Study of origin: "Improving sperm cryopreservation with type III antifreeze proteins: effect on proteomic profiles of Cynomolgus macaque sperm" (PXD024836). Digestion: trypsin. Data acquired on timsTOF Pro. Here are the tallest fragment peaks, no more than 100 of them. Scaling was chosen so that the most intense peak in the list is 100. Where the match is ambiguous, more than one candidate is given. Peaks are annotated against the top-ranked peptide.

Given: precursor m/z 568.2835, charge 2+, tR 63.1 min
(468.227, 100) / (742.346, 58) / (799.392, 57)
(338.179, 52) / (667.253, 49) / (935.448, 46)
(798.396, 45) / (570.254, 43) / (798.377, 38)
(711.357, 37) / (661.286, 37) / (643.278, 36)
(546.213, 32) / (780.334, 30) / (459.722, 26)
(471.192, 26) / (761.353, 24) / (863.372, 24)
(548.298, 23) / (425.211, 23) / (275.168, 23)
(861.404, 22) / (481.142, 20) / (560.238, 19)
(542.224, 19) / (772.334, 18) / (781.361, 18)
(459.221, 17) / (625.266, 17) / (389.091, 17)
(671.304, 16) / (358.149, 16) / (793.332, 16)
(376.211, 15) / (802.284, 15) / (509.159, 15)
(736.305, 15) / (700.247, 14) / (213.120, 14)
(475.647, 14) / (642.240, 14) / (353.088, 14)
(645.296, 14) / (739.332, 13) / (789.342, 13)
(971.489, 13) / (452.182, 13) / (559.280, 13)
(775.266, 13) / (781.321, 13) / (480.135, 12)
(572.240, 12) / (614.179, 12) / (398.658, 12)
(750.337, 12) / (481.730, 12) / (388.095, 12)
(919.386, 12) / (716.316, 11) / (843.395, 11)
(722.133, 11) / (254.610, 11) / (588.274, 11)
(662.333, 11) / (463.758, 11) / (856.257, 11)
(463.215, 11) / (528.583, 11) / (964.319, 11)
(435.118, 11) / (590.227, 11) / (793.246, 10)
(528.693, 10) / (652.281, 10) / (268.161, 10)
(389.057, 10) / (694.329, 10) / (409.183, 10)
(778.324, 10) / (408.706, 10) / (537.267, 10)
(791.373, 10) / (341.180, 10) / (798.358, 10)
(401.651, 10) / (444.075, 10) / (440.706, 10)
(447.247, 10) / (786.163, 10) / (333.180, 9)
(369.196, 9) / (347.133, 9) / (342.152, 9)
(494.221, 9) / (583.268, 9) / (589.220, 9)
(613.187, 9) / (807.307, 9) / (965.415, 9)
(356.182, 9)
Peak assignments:
275.168  y2
376.211  y3
447.247  y4
548.298  y5
711.357  y6
356.182  y6++
798.396  y7
935.448  y8
468.227  y8++
338.179  b3
425.211  b4
588.274  b5
861.404  b8
694.329  y6-NH3
781.361  y7-NH3
459.221  y8-H2O++
570.254  b5-H2O
671.304  b6-H2O
742.346  b7-H2O
843.395  b8-H2O
559.280  parent-H2O++
Possible sequences: {"TVHSYTATQK": "98%"}
Calculated mass: 1134.5669 Da; Intensity explained: 34%; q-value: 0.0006; Specificity: one end was not made by the enzyme